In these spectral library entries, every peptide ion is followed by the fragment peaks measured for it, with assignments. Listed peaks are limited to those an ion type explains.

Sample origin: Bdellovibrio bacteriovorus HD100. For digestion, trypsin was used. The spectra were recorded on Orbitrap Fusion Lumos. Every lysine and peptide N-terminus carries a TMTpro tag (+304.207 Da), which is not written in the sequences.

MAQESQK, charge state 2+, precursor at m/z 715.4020
305.213|425(intact tag) 436.254|994(b1) 451.318|999(y1)
507.292|544(b2) 635.350|711(b3) 666.411|541(y3)
706.392|383(precursor-18^2) 706.889|443(precursor-17^2) 764.392|853(b4)
795.450|420(y4) 851.425|359(b5) 994.548|911(y6)
Confidence: 99%

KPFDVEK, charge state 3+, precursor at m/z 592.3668
305.214|341(intact tag) 360.156|93(internal PFD) 369.262|569(b1^2)
417.789|48(b2^2) 451.320|382(y1) 491.323|98(b3^2)
548.836|652(b4^2) 580.363|225(y2) 662.892|149(b6^2)
679.431|378(y3) 737.516|246(b1) 794.454|177(y4)
1020.561|56(y6-18) 1038.578|999(y6) 1096.665|104(b4)
Confidence: 99%

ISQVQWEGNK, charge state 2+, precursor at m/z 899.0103
305.214|380(intact tag) 390.304|362(a1) 418.298|789(b1)
451.321|379(y1) 505.330|414(b2) 622.383|999(y3)
633.387|324(b3) 732.455|573(b4) 860.513|789(b5)
890.493|434(precursor-17^2) 937.508|381(y5) 1065.565|436(y6)
1175.631|509(b7) 1379.717|559(y9)
Confidence: 99%

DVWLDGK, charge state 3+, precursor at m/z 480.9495
159.092|430(imm. W) 305.213|131(intact tag) 420.242|890(b1)
451.320|354(y1) 491.315|278(a2) 508.341|555(y2)
519.309|999(b2) 605.357|138(y3-18) 623.368|656(y3)
677.392|302(a3) 705.388|673(b3) 736.454|62(y4)
Confidence: 99%

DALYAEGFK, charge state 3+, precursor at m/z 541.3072
120.081|159(imm. F) 136.076|392(imm. Y) 201.087|69(internal AE)
299.698|28(y2^2) 305.216|42(intact tag) 384.220|31(y4-17^2)
420.242|119(b1) 451.319|481(y1) 491.278|323(b2)
576.367|123(a3) 598.388|150(y2) 604.362|999(b3)
655.410|333(y3) 739.429|48(a4) 766.438|49(y4-18)
767.424|468(b4) 784.454|84(y4) 838.463|116(b5)
855.488|61(y5)
Confidence: 99%